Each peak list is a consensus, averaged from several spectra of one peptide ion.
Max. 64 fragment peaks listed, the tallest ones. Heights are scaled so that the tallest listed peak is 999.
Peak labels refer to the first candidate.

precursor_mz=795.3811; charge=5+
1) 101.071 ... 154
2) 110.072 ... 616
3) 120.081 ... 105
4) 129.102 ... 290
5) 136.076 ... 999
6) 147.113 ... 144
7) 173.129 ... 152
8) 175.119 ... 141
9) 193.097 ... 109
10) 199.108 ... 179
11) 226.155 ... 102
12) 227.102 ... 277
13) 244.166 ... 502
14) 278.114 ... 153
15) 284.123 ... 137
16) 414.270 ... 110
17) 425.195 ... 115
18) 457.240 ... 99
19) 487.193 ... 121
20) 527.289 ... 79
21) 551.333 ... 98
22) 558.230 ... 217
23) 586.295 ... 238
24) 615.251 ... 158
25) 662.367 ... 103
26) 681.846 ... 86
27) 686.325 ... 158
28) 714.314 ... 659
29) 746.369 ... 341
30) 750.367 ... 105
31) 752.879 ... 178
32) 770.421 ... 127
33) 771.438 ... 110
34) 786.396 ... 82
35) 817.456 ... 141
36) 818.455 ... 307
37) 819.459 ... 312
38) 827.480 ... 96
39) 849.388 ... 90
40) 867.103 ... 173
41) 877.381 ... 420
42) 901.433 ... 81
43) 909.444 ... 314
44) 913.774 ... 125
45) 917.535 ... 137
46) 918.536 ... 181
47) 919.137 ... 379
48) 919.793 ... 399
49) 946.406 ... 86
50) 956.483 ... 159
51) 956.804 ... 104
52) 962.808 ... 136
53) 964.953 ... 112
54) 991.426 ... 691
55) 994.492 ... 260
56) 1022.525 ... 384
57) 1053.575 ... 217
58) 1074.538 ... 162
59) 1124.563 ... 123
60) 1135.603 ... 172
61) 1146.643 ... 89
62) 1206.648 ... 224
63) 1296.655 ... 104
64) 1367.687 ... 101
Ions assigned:
Q immonium: 101.071
H immonium: 110.072
y1-H2O+: 129.102
Y immonium: 136.076
y1+: 147.113
a2+: 193.097
internal-PE-CO: 199.108
y2-H2O+: 226.155
internal-PE: 227.102
y2+: 244.166
internal-PEG: 284.123
y4+: 414.270
b4+: 487.193
y9++: 527.289
y5+: 551.333
b5+: 558.230
b6+: 615.251
a7+: 686.325
b7+: 714.314
y13++: 752.879
y7+: 827.480
a8+: 849.388
y23+++: 867.103
b8+: 877.381
y25+++: 919.137
y27+++: 994.492
y9+: 1053.575
y18++: 1074.538
y11+: 1296.655
y12+: 1367.687
Leading candidate: GYEHAGVYN[Deamidated]PEGVGGTHVMYVLHHADQPELYHGLPK
How sure: very strong
Other possibilities: nothing close
Modified residues: deamidation on N9 | Formula: C180H258N48O53S | Calculated mass: 3971.8690 Da | Intensity explained: 54% | Bond coverage: 18 of 35 | Order not fixed by the main ion series: G1-H4, P10-E11, G12-V13, G14-V18, M19-H23, D26-Q27, P28-E29, L30-Y31, G33-L34

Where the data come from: The biological material was derived from Escherichia coli. Fragmentation = HCD.